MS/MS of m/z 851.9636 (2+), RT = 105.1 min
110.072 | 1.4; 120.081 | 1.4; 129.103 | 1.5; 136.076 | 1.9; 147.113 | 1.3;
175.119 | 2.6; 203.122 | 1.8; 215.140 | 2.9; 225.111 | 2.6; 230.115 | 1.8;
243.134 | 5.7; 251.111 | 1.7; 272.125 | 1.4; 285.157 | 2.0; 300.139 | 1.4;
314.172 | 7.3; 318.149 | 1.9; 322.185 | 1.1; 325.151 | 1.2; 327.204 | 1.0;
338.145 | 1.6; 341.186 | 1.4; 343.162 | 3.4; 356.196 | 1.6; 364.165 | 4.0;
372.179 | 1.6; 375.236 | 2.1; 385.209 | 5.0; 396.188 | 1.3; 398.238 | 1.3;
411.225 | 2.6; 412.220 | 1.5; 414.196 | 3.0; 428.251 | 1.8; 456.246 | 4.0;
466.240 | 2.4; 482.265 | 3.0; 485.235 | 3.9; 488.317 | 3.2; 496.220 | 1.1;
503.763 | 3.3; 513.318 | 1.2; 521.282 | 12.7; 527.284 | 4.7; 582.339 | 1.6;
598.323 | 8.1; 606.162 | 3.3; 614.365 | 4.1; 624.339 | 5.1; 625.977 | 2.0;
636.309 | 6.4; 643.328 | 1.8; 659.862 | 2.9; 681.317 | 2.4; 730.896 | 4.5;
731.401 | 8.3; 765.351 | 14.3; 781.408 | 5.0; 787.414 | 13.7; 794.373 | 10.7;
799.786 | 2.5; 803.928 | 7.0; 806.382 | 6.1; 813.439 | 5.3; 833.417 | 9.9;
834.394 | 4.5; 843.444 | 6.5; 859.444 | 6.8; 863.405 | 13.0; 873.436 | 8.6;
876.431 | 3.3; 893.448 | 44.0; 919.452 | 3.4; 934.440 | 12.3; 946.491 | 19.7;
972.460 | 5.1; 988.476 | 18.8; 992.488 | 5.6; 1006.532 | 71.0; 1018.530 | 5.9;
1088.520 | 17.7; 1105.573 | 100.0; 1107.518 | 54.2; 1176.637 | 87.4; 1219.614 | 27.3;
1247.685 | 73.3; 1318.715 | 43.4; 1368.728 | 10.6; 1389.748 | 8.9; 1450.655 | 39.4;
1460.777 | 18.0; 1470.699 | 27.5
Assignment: LEAAAAAVIKEDQAFR, probability 0.99
Molecular formula: C75H123N21O24; Calculated monoisotopic mass: 1701.9050 Da; Error: +4.5 ppm; Intensity explained: 47%; Bonds covered: 13 of 15; Species: Toxoplasma gondii; Order not shown by the fragments: L1-E2, Q13-A14
Ion assignments: 175.119 = y1 | 322.185 = y2 | 521.282 = y4 | 636.309 = y5 | 765.351 = y6 | 893.448 = y7 | 1006.532 = y8 | 503.763 = y8++ | 1176.637 = y10 | 1247.685 = y11 | 624.339 = y11++ | 1318.715 = y12 | 659.862 = y12++ | 1389.748 = y13 | 1460.777 = y14 | 730.896 = y14++ | 243.134 = b2 | 314.172 = b3 | 385.209 = b4 | 456.246 = b5 | 527.284 = b6 | 598.323 = b7 | 876.431 = y7-NH3 | 215.140 = a2 | 428.251 = a5 | 843.444 = p-NH3++ | 272.125 = EAA internal | 285.157 = AAAA internal | 343.162 = EAAA internal | 120.081 = immonium F
Further peaks fit a co-eluting peptide: TQESC[Carbamidomethyl]GEGLHGTGETAAGYSFFSR (3+, m/z 850.37): 230.115 = b2 | 806.382 = y6 | 863.405 = y7 | 934.440 = y8 | 1450.655 = y14

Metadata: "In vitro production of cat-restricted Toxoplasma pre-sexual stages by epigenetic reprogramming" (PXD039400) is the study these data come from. Species listed for the study: Homo sapiens and Toxoplasma gondii RH. The sample: strain: RH AP2XII-1 mAID / AP2XI-2 mAID; material: infected human foreskin fibroblast cells; genotype: AP2XII-1 and AP2XI-2 conditional double knockdown (auxin-inducible degron); treatment: indole-3-acetic acid (AP2 depletion); time: 48 h; medium: DMEM with 10% fetal bovine serum. Peptides were produced with trypsin as the protease. Instrument = Q Exactive HF.